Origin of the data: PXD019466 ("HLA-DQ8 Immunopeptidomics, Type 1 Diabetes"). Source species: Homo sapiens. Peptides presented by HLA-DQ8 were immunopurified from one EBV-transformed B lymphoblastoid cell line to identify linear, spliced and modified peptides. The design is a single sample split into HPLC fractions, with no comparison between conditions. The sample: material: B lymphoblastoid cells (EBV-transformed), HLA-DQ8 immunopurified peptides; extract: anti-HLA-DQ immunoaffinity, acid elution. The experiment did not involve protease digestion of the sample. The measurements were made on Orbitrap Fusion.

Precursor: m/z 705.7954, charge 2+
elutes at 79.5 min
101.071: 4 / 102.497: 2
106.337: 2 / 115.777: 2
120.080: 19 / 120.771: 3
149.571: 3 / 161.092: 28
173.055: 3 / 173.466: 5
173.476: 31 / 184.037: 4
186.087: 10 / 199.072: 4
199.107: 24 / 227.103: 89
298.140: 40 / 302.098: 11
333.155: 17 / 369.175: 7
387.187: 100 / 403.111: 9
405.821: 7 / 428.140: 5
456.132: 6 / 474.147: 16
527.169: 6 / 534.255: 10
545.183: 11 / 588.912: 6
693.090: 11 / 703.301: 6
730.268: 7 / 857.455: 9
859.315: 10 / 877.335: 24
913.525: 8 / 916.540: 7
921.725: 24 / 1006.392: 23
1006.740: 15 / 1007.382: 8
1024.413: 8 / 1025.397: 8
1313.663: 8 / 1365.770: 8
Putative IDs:
1. GDDDAAGQFFPEAA: 99%
Modifications: none
Formula: C61H83N15O24
Monoisotopic mass: 1409.5735 Da
Precursor error: +1.9 ppm
Explained intensity: 73%
Bond coverage: 8 of 13
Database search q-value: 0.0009
Matched peaks:
161.09 y2
387.19 y4
534.26 y5
173.06 b2
403.11 b4
474.15 b5
545.18 b6
730.27 b8
877.34 b9
1024.41 b10
369.18 y4-H2O
456.13 b5-H2O
527.17 b6-H2O
859.32 b9-H2O
1006.39 b10-H2O
1007.38 b10-NH3
186.09 GQ internal
199.11 PE-CO internal
227.10 PE internal
298.14 PEA internal
302.10 DDA internal
333.16 GQF internal
101.07 immonium Q
120.08 immonium F